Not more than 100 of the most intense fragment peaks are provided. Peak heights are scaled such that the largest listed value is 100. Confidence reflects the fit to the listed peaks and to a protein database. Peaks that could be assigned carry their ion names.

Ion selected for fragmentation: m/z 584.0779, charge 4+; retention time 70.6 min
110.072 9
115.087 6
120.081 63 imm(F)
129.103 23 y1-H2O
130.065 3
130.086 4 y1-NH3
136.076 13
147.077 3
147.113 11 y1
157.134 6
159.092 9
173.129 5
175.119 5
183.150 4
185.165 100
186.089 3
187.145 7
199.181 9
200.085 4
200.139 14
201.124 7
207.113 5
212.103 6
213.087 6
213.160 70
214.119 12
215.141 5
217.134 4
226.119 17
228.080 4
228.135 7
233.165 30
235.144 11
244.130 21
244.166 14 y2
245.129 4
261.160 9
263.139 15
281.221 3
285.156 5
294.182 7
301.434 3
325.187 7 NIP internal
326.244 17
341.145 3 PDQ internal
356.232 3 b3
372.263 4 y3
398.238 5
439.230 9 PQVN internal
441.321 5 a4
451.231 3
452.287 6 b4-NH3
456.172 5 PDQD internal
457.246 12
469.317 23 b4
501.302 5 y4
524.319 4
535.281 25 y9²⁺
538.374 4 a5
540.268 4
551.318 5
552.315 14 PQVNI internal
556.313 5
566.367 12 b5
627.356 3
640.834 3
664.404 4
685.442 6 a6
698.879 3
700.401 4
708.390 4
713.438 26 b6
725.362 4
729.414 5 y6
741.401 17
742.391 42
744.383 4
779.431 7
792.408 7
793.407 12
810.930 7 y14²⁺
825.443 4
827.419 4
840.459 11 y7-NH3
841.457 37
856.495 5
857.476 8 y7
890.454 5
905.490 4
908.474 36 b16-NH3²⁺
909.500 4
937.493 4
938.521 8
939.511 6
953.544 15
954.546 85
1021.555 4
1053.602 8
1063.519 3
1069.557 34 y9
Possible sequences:
* KLNIPFPQVNIPDQDIEKPK (confidence 99%)
Chemical formula: C107H173N27O31
Error: +1.5 ppm
Share of listed intensity explained: 31%
Cleavages seen: 11 of 19
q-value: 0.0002
From protein: Uncharacterized protein isoform X1 (zgc:101699, A0AC58JIQ7)
Protein positions: 461-480
Precursor neutral mass: 2332.282 Da
Probably mixed in: LVLVNAVYFK, charge 2, m/z 583.35; its peaks: b2 213.160, y2 294.182, b3 326.244, y3 457.246, y4 556.313, y5 627.356, y8 953.544

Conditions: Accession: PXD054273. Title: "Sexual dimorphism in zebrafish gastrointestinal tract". This one is from Danio rerio. Protease for the digest: trypsin. The instrument in this experiment was Q Exactive HF; ions were fragmented by HCD.